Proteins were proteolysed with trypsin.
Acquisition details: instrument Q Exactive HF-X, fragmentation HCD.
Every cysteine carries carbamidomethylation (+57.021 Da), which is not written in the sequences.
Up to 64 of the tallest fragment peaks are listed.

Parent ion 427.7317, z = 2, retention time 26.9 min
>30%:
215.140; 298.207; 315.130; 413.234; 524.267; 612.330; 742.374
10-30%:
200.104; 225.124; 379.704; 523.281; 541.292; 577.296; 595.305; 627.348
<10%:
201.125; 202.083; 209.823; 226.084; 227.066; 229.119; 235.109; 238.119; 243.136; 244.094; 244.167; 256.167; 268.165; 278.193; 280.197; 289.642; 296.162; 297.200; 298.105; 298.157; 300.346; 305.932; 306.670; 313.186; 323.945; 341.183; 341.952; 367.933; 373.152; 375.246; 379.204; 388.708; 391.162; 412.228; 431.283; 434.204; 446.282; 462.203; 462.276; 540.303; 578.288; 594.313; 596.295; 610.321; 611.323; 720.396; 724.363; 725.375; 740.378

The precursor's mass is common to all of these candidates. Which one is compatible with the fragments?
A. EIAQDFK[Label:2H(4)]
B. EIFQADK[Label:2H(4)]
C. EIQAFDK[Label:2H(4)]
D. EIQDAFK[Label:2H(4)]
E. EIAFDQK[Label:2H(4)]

A
Per candidate, the matched b and y ions number 6 for A, 3 for B, 4 for C, 4 for D and 4 for E.

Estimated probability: 98%
Marked peaks: 612.330: y5, 298.207: y2, 215.140: a2, 413.234: y3, 524.267: y4-NH3, 315.130: int. AQD, 541.292: y4, 200.104: int. AQ, 595.305: y5-NH3, 225.124: b2-H2O, 523.281: y4-H2O, 296.162: b3-H2O, 244.094: int. QD, 298.157: y5-NH3^2+, 313.186: int. IAQ, 280.197: y2-H2O, 391.162: int. QDF, 243.136: b2, 306.670: y5^2+